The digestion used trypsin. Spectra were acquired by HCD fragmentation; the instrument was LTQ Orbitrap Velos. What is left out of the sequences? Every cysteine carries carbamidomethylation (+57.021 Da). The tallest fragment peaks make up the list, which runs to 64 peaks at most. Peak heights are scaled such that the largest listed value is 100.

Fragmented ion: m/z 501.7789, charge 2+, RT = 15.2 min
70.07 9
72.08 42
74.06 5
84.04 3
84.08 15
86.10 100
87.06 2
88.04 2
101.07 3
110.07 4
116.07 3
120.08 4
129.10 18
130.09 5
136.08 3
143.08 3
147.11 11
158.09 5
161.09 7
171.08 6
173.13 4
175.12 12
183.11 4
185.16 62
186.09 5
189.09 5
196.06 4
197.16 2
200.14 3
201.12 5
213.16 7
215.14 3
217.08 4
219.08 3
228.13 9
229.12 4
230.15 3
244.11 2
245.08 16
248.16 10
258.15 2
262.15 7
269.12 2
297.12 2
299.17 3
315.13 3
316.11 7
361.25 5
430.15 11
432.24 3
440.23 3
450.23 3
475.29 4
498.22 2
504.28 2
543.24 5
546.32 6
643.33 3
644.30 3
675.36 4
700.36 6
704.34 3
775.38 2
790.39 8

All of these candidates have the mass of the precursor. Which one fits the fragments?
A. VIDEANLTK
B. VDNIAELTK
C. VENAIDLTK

A, peptide VIDEANLTK.

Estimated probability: 99%
Labelled peaks:
m/z 86.10: L/I immonium
m/z 185.16: a2
m/z 72.08: V immonium
m/z 129.10: y1-H2O
m/z 245.08: internal-DE
m/z 84.08: K-NH3 immonium
m/z 147.11: y1
m/z 430.15: internal-DEAN
m/z 248.16: y2
m/z 228.13: internal-NL
m/z 790.39: y7
m/z 213.16: b2
m/z 316.11: internal-DEA
m/z 546.32: y5
m/z 201.12: internal-ID-CO
m/z 130.09: y1-NH3
m/z 74.06: T immonium
m/z 361.25: y3
m/z 186.09: internal-AN
m/z 158.09: internal-AN-CO
m/z 475.29: y4
m/z 229.12: internal-ID
m/z 217.08: internal-DE-CO
m/z 675.36: y6
m/z 84.04: E-H2O immonium
m/z 299.17: internal-ANL
m/z 200.14: internal-NL-CO
m/z 215.14: internal-LT
m/z 230.15: y2-H2O
m/z 87.06: N immonium
m/z 88.04: D immonium